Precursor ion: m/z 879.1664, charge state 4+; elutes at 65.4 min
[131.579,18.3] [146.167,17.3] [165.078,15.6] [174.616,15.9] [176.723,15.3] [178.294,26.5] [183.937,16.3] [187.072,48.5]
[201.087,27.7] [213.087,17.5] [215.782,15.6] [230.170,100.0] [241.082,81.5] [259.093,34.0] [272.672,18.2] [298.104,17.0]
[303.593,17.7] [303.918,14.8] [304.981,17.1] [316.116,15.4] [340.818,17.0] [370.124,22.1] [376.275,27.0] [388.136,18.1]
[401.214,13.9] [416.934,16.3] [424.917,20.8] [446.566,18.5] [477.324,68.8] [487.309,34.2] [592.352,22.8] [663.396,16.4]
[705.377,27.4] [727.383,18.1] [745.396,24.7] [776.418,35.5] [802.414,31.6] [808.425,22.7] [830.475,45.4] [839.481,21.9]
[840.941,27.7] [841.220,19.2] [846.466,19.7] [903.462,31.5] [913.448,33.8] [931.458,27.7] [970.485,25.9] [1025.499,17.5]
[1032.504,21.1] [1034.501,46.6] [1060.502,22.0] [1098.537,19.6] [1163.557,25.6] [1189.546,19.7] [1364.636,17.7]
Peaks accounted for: y1 at 376.275; y2 at 477.324; y3 at 592.352; y5 at 808.425; y8²⁺ at 705.377; y10²⁺ at 776.418; y11²⁺ at 840.941; y14²⁺ at 1034.501; y16²⁺ at 1098.537; b2 at 487.309; b4 at 745.396; b5 at 802.414; b6 at 931.458; b7 at 1060.502; b8 at 1189.546; y14-H2O²⁺ at 1025.499; b4-H2O at 727.383; b6-H2O at 913.448; a6 at 903.462; a7 at 1032.504; internal-EEG-H2O at 298.104; internal-EEG at 316.116; internal-EEE-H2O at 370.124; internal-EEE at 388.136; intact tag at 230.170
Candidate sequences:
1. EK[TMT6plex]EEGEEEEGAEEEEAAK[TMT6plex]DESEDTK[TMT6plex], 99%
Modified residues: a TMT 6/10/11-plex tag on K2, a TMT 6/10/11-plex tag on K18 and a TMT 6/10/11-plex tag on K25
Formula: C135[13C]12H232N31[15N]3O64
Precursor error: +3.0 ppm
Bonds covered: 15 of 24
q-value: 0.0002
Source protein: Neurofilament light polypeptide (Nefl, P08551)
Organism: Mus musculus
Order not shown by the fragments: E1-K2, G10-A11, K18-E20, S21-E22

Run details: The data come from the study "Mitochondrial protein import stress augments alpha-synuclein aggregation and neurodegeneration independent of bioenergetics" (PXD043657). The origin of the sample is Mus musculus. Digestion of the proteins employed trypsin. The instrument used was Orbitrap Fusion Lumos.